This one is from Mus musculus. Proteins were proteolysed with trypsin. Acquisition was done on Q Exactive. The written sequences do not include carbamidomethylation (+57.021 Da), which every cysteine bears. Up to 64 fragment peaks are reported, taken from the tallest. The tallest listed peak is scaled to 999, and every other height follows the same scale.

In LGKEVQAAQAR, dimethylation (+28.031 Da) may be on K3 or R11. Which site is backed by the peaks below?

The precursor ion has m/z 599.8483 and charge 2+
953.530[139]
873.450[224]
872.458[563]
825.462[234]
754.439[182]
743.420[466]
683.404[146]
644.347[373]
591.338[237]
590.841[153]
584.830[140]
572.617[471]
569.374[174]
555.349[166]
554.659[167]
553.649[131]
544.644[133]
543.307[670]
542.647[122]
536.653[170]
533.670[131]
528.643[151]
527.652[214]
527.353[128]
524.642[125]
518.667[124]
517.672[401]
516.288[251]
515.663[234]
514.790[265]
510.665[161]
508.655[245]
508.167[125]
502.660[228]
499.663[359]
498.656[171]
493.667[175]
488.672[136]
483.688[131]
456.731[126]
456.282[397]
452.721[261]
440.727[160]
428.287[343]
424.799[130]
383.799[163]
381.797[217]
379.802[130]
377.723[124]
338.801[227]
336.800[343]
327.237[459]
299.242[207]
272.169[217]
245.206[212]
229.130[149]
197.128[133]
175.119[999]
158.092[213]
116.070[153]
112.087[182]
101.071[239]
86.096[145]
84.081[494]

Site = K3; peptide = LGK[Dimethyl]EVQAAQAR. Putting the modification on K3 matches y1 at 175.119, y7 at 743.420 and y8 at 872.458; putting it on R11 does not.

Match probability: 0.90
What each peak is: L/I immonium at 86.096 | Q immonium at 101.071 | R-17 immonium at 112.087 | y1-17 at 158.092 | y1 at 175.119 | y2-17 at 229.130 | a3 at 299.242 | b3 at 327.237 | b7^2 at 377.723 | a4 at 428.287 | b4 at 456.282 | y9^2 at 514.790 | y5 at 516.288 | a5 at 527.353 | y10^2 at 543.307 | b5 at 555.349 | prec-18^2 at 590.841 | prec-17^2 at 591.338 | y6 at 644.347 | b6 at 683.404 | y7 at 743.420 | b7 at 754.439 | y8 at 872.458 | b9 at 953.530